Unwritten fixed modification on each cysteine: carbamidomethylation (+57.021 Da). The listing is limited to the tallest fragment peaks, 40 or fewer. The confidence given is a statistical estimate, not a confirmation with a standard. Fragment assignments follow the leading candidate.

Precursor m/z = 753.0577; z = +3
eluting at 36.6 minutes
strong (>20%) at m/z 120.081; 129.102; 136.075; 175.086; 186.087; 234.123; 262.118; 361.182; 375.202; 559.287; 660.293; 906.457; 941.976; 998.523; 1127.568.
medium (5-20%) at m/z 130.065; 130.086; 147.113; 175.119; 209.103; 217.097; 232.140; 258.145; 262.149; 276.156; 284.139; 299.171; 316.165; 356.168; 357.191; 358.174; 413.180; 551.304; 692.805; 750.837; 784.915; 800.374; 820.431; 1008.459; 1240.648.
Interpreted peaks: 120.081 is imm(F), 175.119 is y1, 232.140 is y2, 234.123 is a2, 262.118 is b2, 357.191 is b3-H2O, 358.174 is b3-NH3, 361.182 is y3, 375.202 is b3, 660.293 is y6, 784.915 is y14++, 820.431 is y15++, 906.457 is y17++, 941.976 is y18++, 998.523 is y9, 1127.568 is y10, 1240.648 is y11
Proposed peptide: NFLAGDASLQIEPLKPSDEGR (90%)
Modified residues: none
Calculated monoisotopic mass: 2256.1386 Da
Matched intensity: 61%
Bond coverage: 12 of 20
Protein match: CXADR-like membrane protein (CLMP, Q9H6B4)
Location: 88-108
Protein's organism: Homo sapiens
Neutral mass: 2256.151 Da
Residues the ladder does not order: N1-F2, G5-D6, S8-Q10, P13-K15, P16-D18

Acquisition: Derived from Homo sapiens. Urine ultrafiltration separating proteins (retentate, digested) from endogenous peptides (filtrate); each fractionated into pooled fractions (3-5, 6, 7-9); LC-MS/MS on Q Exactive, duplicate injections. The sample: material: urine; clinical group: healthy; extract: protein fraction (ultrafiltration retentate, digested); fraction: fraction 6; method: LC-MS/MS, Q Exactive. The fragmentation method was HCD.